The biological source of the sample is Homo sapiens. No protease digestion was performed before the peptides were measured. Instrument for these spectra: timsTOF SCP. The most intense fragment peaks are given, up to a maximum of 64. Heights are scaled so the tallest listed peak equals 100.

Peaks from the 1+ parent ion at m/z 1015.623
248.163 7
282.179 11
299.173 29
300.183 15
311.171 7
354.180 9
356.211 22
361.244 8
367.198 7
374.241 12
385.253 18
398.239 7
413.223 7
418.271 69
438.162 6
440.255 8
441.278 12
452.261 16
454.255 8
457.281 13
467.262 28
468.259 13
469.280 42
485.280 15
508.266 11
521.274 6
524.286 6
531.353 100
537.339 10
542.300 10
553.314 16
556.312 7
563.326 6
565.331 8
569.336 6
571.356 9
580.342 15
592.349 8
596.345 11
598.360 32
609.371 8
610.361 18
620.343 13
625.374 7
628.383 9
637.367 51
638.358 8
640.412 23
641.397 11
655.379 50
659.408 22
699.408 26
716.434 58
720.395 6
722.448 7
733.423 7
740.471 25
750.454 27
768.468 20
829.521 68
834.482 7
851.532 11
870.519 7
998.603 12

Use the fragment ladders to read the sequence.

The precursor ion at m/z 1015.623 carries charge 1+, so its neutral mass is 1014.616 Da.

y series, C-terminal end first, starting from the mass of water plus a proton (19.018):
y2 248.163: +229.145 = possibly K + T
y3 361.244: +113.081 = L/I
y4 418.271: +57.027 = G
y5 531.353: +113.082 = L/I
y6 659.408: +128.055 = Q
y7 716.434: +57.026 = G
y8 829.521: +113.087 = L/I
From: last y ion; to: whole peptide (MH+); difference: 186.10 = possibly S + V

b series read N-terminus first; origin at a proton (1.007):
b? 485.280: +484.273 = residues left unassigned
b? 598.360: +113.080 = L/I
b? 655.379: +57.019 = G
b? 768.468: +113.089 = L/I
Remainder from the last b ion to MH+ minus water: 229.14 = possibly K + T

Partial sequence: [186.10]LGQLGL[229.145]. Mass does not tell L from I, so L stands for either.

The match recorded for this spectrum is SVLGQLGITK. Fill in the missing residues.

186.10 = SV (calculated 186.100)
229.145 = TK (calculated 229.143)
Total: 1014.607 Da calculated, 1014.616 Da from the precursor.

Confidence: secure, 99%
Marked peaks:
248.163	y2
299.173	internal LGQ
361.244	y3
385.253	internal LGIT
398.239	internal VLGQ
418.271	y4
457.281	a5
467.262	b5-H2O
468.259	b5-NH3
485.280	b5
531.353	y5
580.342	b6-H2O
598.360	b6
637.367	b7-H2O
638.358	b7-NH3
641.397	y6-H2O
655.379	b7
659.408	y6
699.408	y7-NH3
716.434	y7
740.471	a8
750.454	b8-H2O
768.468	b8
829.521	y8
998.603	parent-NH3